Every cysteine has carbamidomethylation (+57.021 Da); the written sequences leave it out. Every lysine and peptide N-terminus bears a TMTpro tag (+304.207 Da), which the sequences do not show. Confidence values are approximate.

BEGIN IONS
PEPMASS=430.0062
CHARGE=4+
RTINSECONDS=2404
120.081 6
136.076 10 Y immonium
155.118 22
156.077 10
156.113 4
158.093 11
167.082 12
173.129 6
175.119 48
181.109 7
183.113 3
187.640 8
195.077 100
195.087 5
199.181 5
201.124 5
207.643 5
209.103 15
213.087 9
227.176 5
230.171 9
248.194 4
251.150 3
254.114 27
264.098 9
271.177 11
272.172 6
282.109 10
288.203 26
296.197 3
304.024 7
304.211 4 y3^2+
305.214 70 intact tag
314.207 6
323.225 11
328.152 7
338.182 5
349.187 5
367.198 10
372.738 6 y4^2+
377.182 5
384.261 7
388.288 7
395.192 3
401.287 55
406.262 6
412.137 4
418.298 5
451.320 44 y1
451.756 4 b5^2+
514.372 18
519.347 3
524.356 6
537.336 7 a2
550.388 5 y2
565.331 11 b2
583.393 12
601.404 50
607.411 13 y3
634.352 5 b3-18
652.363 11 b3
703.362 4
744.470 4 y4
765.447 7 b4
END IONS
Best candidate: PYSIHAHGVK
Chance of being right: 99%
Modified residues: only the fixed ones | Elemental formula: C67[13C]14H127N17[15N]4O19 | Calculated mass: 1715.9968 Da | Precursor error: -0.7 ppm | Intensity explained: 24% | Bond coverage: 8 of 9 | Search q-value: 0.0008 | Neutral mass: 1715.996 Da

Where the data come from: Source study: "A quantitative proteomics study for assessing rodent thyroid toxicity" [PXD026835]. Sample species: Rattus norvegicus. Digestion was done with trypsin. Peptides were fragmented with HCD and the spectra were recorded on Q Exactive HF.